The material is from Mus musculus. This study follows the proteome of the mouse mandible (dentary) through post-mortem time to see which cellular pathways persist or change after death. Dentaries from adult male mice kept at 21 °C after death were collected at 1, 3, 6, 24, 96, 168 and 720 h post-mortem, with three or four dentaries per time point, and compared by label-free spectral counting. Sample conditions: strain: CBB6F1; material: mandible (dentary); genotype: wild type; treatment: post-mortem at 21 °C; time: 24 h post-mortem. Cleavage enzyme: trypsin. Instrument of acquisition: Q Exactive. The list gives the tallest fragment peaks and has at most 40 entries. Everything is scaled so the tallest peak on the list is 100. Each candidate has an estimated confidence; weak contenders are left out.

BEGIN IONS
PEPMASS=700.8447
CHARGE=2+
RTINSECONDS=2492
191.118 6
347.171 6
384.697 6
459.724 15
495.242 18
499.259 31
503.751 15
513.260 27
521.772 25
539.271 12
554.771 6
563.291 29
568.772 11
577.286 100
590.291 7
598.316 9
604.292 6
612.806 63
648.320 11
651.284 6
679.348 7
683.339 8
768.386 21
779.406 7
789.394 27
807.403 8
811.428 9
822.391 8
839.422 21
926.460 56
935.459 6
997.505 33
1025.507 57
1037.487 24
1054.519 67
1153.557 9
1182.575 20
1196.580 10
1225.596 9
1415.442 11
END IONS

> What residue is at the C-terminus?
Serine, i.e. S.

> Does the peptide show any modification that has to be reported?
None.

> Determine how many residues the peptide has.
Peptide length = 12 residues.

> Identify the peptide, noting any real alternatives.
FAQQHRAWQAAS, 0.99

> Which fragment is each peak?
a2 (191.118), b3 (347.171), b6^2 (384.697), b8^2 (513.260), b9-NH3^2 (568.772), b9^2 (577.286), b10-NH3^2 (604.292), b10^2 (612.806), b11^2 (648.320), b6 (768.386), y7 (789.394), a7 (811.428), b7-NH3 (822.391), b7 (839.422), y8 (926.460), a8 (997.505), b8 (1025.507), y9-NH3 (1037.487), y9 (1054.519), b9 (1153.557), y10 (1182.575)

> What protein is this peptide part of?
NADH dehydrogenase [ubiquinone] flavoprotein 1, mitochondrial (Ndufv1, Q91YT0), residues 453 to 464.

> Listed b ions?
b3, b6, b7, b8, b9, b10 and b11.

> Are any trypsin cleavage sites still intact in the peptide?
n = 1; after R6.